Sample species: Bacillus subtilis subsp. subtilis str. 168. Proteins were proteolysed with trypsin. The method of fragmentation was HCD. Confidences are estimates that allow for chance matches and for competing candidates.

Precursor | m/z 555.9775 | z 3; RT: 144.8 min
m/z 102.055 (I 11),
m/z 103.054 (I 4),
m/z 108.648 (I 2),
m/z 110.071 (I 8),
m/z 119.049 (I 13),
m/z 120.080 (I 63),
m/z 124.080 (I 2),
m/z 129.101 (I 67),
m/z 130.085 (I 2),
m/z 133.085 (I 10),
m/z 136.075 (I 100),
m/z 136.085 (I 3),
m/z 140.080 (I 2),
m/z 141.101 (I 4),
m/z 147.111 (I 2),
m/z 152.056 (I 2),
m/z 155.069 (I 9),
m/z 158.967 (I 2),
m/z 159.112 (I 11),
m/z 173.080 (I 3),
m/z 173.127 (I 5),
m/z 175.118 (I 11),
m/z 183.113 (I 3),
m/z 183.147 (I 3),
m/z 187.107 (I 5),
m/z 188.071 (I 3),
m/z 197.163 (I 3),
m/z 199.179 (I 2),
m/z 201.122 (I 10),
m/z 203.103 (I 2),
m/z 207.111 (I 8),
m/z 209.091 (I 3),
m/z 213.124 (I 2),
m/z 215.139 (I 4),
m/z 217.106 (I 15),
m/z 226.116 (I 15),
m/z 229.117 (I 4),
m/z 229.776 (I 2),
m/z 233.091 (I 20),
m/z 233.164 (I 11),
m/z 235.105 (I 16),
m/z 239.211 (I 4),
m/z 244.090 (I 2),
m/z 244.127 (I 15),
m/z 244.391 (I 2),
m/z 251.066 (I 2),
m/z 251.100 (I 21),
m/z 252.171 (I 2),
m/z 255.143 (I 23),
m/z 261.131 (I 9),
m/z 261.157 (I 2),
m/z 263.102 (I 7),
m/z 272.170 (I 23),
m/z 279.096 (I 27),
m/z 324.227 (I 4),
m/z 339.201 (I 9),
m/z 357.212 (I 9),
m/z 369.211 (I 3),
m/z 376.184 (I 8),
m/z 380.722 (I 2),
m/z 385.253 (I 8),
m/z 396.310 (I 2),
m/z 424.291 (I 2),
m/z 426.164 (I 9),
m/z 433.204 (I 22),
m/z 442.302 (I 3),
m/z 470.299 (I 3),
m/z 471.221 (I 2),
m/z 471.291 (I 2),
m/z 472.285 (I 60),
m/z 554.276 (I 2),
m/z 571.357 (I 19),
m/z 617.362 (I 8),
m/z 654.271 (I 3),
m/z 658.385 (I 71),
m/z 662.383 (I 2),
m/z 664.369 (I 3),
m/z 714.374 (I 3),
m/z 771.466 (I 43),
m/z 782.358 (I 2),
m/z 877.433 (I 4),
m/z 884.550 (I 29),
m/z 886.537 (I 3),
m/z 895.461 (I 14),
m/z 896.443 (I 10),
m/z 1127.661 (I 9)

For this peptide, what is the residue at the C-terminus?
Arginine, written R.

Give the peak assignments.
ion	m/z
y(1)	175.12
y(2)	272.17
y(3)	385.25
y(4)	472.29
y(5)	571.36
y(6)	658.39
y(7)	771.47
y(8)	884.55
y(10)	1127.66
b(2)	279.10
b(3)	426.16
b(5)	654.27
b(6)	782.36
b(7)	895.46
y(2)-17	255.14
b(7)-18	877.43
a(2)	251.10
int SV-28	159.11
int IS-28	173.13
int IS-18	183.11
int SV	187.11
int IS	201.12
int LD	229.12
int FL-28	233.16
int DF-28	235.11
int DK	244.13
int FL	261.16
int DF	263.10
int LDK	357.21
int DFL	376.18
int KLIS	442.30
F immonium	120.08
Y immonium	136.08

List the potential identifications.
YDFLDKLISVSLPR
Reliability: high, 99%